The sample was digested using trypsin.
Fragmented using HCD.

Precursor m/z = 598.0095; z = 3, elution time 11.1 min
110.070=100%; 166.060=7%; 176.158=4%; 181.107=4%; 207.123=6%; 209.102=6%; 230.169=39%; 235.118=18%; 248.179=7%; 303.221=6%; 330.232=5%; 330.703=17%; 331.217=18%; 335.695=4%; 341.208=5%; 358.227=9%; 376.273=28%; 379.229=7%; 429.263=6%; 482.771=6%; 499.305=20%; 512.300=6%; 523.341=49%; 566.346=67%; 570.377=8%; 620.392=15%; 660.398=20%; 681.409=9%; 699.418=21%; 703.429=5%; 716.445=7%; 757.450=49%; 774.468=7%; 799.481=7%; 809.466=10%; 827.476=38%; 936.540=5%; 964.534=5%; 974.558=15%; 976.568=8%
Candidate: [+229.1629]-TPAVTQHAPHFK[+229.1629]
Estimated confidence: 0.99
Chemical formula: C77[13C]8H132N20[15N]2O20
Monoisotopic mass: 1791.0197 Da
Precursor error: -7.3 ppm
Matched intensity: 72%
Backbone bonds with an ion: 9 of 11
Peaks accounted for: 376.27 = y1+; 523.34 = y2+; 660.40 = y3+; 330.70 = y3++; 757.45 = y4+; 379.23 = y4++; 331.22 = b1+; 499.31 = b3+; 699.42 = b5+; 827.48 = b6+; 964.53 = b7+; 482.77 = b7++; 681.41 = b5-H2O+; 809.47 = b6-H2O+; 303.22 = a1+; 799.48 = a6+; 936.54 = a7+; 181.11 = HA-CO internal; 207.12 = PH-CO internal; 209.10 = HA internal; 235.12 = PH internal; 110.07 = imm H; 230.17 = whole tag